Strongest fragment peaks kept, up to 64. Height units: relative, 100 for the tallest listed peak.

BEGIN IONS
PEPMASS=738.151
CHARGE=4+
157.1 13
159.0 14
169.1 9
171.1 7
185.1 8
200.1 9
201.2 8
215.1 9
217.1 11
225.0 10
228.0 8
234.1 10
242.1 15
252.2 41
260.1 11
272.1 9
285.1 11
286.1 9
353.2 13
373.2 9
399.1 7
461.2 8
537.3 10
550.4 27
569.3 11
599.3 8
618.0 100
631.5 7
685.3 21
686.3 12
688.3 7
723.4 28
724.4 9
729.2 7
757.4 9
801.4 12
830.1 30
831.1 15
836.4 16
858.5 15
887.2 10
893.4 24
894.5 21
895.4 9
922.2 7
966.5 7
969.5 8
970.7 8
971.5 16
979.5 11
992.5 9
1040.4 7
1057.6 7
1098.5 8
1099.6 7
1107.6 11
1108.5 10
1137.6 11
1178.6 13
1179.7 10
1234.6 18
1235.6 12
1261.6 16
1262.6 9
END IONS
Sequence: K[+8.0142]GTELWLGVDALGLNIYEHDDK[+8.0142]LTPK[+8.0142]
Confidence in the match: 99%
Runners-up: none close
Modified residues: a heavy SILAC label on K1, a heavy SILAC label on K22 and a heavy SILAC label on K26; Elemental formula: C115[13C]18H209N27[15N]6O41; Matched intensity: 37%; Bonds covered: 15 of 25; From protein: Radixin (RDX, P35241); Taxon: Homo sapiens; Observed mass: 2948.575 Da; Order not fixed by the main ion series: K1-L5, L14-N15, H19-L23, P25-K26
What each peak is: imm. W at 159.0; y2 at 252.2; y3 at 353.2; b5 at 537.3; y10^2+ at 631.5; y11^2+ at 688.3; b6 at 723.4; b6 13C at 724.4; y13^2+ at 801.4; y14^2+ at 830.1; b7 at 836.4; b8 at 893.4; y16^2+ at 922.2; y8 at 969.5; y17^2+ at 979.5; b9 at 992.5; y19^2+ at 1057.6; y9 at 1098.5; b10 at 1107.6; b11 at 1178.6; b11 13C at 1179.7; y10 at 1261.6; y10 13C at 1262.6

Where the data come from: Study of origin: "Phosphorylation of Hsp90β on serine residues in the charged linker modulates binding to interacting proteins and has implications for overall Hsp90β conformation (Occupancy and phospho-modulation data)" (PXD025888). Species sampled: Homo sapiens. Mass spectrometer: Orbitrap Fusion. Fragment tolerance: 0.5 m/z.